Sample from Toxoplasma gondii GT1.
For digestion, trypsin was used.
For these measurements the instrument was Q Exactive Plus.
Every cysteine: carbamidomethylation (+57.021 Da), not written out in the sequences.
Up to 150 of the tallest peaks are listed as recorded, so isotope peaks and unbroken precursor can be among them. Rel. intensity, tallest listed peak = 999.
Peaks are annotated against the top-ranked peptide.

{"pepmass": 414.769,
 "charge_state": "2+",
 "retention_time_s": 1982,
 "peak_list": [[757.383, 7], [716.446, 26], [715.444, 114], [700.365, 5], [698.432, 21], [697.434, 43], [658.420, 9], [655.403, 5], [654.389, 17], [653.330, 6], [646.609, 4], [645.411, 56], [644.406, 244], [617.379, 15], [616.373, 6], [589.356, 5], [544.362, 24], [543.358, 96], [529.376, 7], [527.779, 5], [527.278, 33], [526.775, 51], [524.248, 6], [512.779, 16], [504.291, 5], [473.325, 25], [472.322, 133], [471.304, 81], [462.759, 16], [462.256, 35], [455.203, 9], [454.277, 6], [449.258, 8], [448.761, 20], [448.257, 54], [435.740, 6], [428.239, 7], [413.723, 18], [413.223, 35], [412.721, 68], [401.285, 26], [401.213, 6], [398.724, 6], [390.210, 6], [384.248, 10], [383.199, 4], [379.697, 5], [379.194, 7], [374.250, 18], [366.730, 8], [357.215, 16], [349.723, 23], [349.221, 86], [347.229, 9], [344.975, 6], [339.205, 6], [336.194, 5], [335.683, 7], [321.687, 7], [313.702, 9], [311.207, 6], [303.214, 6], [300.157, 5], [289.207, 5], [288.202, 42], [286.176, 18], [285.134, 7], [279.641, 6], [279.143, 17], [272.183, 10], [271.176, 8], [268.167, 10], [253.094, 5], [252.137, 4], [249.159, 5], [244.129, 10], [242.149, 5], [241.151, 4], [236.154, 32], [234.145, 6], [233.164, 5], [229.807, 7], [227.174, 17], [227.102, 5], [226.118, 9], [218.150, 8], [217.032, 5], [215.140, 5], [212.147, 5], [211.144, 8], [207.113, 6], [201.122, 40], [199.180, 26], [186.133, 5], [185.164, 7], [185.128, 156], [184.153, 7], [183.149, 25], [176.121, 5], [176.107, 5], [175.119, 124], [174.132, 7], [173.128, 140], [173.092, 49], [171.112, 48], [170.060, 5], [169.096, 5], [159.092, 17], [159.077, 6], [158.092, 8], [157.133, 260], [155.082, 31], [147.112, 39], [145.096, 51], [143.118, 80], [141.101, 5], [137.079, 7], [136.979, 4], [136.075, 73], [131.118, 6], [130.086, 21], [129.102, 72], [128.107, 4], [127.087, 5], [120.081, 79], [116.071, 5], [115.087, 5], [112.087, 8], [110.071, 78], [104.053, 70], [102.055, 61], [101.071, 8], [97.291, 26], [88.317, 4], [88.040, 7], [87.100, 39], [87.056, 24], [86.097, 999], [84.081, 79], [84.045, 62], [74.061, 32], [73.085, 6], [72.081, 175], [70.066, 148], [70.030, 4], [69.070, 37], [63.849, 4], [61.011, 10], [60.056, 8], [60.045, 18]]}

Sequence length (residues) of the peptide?
The peptide has 8 residues.

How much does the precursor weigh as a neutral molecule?
827.523 Da, the result of (m/z minus 1.00728) times 2.

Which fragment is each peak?
175.119 [y1+] | 288.202 [y2+] | 401.285 [y3+] | 472.322 [y4+] | 543.358 [y5+] | 272.183 [y5++] | 644.406 [y6+] | 715.444 [y7+] | 185.128 [b2+] | 286.176 [b3+] | 357.215 [b4+] | 158.092 [y1-NH3+] | 271.176 [y2-NH3+] | 313.702 [y6-H2O++] | 697.434 [y7-H2O+] | 349.221 [y7-H2O++] | 268.167 [b3-H2O+] | 339.205 [b4-H2O+] | 157.133 [a2+] | 145.096 [int(AT-CO)] | 155.082 [int(AT-H2O)] | 173.092 [int(AT)] | 199.180 [int(LL-CO)] | 226.118 [int(ATA-H2O)] | 227.174 [int(LL)] | 244.129 [int(ATA)] | 74.061 [immonium T] | 86.097 [immonium L/I] | 112.087 [immonium R-NH3] | 87.100 [immonium L/I iso1] | 176.121 [y1+ iso1] | 186.133 [b2+ iso1] | 289.207 [y2+ iso1] | 349.723 [y7-H2O++ iso1] | 473.325 [y4+ iso1] | 544.362 [y5+ iso1] | 645.411 [y6+ iso1] | 698.432 [y7-H2O+ iso1] | 716.446 [y7+ iso1]

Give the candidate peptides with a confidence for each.
IATAALLR
Estimated confidence: 0.99
Alternative assignments: n/a

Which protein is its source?
PCI domain-containing protein (TGGT1_207770, A0A125YVW7), residues 370 to 377.

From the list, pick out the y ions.
y1, y2, y3, y4, y5, y6 and y7.